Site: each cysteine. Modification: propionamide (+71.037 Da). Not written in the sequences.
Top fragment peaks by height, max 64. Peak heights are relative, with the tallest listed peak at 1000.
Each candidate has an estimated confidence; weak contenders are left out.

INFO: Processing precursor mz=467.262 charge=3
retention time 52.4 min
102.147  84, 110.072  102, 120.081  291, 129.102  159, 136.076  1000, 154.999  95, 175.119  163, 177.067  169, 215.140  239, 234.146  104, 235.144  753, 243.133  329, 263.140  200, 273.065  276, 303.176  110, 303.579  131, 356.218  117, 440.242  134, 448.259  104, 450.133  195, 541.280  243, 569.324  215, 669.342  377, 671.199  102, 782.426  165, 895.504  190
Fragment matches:
* 110.072 = Imm-H
* 136.076 = Imm-Y
* 175.119 = y1+
* 215.140 = int LE-CO
* 235.144 = a2+
* 243.133 = int LE
* 263.140 = b2+
* 303.176 = y2+
* 356.218 = int LEL
* 440.242 = y3+
* 448.259 = y7++
* 541.280 = y4+
* 569.324 = y9++
* 669.342 = y5+
* 782.426 = y6+
* 895.504 = y7+
Potential peptides:
- YVLELLQTHQR	0.99
Modified residues: none
Elemental formula: C63H102N18O18
Monoisotopic mass: 1398.7619 Da
Cleavages seen: 8 of 10
Neutral mass: 1398.764 Da
Order not shown by the fragments: Y1-V2, L3-E4

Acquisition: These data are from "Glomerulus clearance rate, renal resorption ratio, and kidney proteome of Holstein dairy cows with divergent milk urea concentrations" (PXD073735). organism=Bos taurus. The sample: strain: German Holstein; material: kidney cortex and medulla; medium: total mixed ration, 15% crude protein. The enzyme used for digestion was trypsin. Instrument of acquisition: Q Exactive HF.